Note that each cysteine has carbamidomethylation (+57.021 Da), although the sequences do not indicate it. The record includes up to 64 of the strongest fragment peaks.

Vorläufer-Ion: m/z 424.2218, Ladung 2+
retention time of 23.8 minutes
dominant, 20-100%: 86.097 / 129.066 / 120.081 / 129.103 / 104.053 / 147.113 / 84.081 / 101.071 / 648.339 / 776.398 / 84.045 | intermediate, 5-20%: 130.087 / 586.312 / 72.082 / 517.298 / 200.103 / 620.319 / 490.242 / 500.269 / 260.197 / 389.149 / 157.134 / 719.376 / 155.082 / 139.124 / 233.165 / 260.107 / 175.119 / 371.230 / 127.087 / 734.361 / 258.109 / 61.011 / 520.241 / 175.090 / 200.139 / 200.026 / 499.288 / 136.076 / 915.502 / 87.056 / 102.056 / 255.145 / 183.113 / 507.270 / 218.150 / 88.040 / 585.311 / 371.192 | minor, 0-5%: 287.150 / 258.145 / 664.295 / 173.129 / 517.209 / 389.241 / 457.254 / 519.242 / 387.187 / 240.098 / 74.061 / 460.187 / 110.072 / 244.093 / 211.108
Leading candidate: AGAMQEIK (prob. 99%)
Calculated monoisotopic mass: 846.4269 Da
Precursor error: +2.5 ppm
Explained intensity: 63%
Order not fixed by the main ion series: none
Labelled peaks: Imm-L/I at 86.097 | b2 at 129.066 | y1-18 at 129.103 | Imm-M at 104.053 | y1 at 147.113 | Imm-K-17 at 84.081 | a2 at 101.071 | y5 at 648.339 | y7 at 776.398 | Imm-E-18 at 84.045 | y1-17 at 130.087 | y4 at 517.298 | b3 at 200.103 | y4-17 at 500.269 | y2 at 260.197 | int(MQE) at 389.149 | y6 at 719.376 | int(MQ) at 260.107 | y3-18 at 371.230 | int(QE) at 258.109 | y4-18 at 499.288 | Imm-E at 102.056 | int(QEI) at 371.192 | y3 at 389.241 | int(QE-18) at 240.098 | int(AMQE) at 460.187

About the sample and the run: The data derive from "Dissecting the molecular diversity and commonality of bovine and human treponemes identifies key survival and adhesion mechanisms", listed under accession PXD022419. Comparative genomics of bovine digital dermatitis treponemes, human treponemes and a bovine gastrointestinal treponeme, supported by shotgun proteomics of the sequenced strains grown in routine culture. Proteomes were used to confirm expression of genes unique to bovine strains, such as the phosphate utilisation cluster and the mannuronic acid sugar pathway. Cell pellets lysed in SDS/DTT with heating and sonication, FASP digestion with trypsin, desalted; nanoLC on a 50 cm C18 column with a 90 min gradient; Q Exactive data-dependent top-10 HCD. Digestion enzyme: trypsin. Run on Q Exactive.